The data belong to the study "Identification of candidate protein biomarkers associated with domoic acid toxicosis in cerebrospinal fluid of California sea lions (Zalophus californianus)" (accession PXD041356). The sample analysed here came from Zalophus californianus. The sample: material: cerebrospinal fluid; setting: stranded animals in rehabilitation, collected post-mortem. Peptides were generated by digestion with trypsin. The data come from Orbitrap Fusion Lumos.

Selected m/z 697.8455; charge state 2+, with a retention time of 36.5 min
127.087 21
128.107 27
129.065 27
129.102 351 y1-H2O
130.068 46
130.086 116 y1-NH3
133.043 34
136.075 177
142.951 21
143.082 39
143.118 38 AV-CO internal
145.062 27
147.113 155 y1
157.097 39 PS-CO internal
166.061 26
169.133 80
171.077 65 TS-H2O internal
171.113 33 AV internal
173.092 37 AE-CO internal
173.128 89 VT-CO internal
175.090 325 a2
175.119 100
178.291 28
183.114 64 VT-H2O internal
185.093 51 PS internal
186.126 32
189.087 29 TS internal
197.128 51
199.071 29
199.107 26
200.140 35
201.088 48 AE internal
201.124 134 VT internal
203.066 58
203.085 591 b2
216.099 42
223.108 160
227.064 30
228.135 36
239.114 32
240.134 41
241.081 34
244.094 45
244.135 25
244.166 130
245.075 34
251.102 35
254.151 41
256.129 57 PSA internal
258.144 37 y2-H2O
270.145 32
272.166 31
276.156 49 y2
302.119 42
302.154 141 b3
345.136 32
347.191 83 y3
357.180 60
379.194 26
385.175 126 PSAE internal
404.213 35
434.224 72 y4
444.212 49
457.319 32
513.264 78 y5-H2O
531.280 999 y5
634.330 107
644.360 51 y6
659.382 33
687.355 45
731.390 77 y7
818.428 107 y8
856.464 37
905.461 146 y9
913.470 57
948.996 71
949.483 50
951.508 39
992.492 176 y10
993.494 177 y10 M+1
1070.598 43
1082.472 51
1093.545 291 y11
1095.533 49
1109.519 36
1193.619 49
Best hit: MAVTSSSSIPSAEK (99%)
Monoisotopic mass: 1393.6759 Da
Explained intensity: 65%
Observed mass: 1393.676 Da
Residues whose order the peaks leave open: M1-A2